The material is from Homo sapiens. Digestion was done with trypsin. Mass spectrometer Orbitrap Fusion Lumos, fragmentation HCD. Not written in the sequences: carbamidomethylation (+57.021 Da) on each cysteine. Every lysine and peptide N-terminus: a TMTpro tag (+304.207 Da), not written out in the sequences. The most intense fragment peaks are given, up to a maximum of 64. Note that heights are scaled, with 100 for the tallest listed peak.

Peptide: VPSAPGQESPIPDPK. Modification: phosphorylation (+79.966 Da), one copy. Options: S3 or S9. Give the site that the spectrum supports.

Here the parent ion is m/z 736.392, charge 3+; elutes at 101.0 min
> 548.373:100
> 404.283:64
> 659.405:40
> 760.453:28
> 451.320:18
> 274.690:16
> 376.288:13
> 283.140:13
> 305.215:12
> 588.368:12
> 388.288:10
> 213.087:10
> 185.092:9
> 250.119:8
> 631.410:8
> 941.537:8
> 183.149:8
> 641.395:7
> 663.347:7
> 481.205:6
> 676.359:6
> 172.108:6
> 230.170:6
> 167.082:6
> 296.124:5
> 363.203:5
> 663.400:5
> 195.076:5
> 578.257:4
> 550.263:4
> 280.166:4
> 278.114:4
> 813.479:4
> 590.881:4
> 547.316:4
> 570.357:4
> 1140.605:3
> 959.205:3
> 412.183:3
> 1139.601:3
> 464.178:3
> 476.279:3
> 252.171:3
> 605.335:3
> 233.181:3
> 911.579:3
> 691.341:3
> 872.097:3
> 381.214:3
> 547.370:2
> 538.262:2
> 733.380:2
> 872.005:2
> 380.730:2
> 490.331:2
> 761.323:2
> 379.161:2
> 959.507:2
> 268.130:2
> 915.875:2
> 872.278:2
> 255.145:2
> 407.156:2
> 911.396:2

It is S9, and not S3, that fits b3 at 588.368, b4 at 659.405 and b7 at 941.537. Localized to S9: VPSAPGQES[+79.9663]PIPDPK.

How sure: 0.99
Interpreted peaks: 451.320 y1, 548.373 y2, 274.690 y2^2, 663.400 y3, 760.453 y4, 380.730 y4^2, 404.283 b1, 588.368 b3, 659.405 b4, 813.479 b6, 941.537 b7, 570.357 b3-H2O, 641.395 b4-H2O, 1139.601 b9-H3PO4, 376.288 a1, 631.410 a4, 167.082 int. PS-H2O, 185.092 int. PS, 213.087 int. PD, 283.140 int. PGQ, 412.183 int. PGQE, 538.262 int. PSAPGQ, 305.215 whole tag, 1140.605 b9-H3PO4 iso1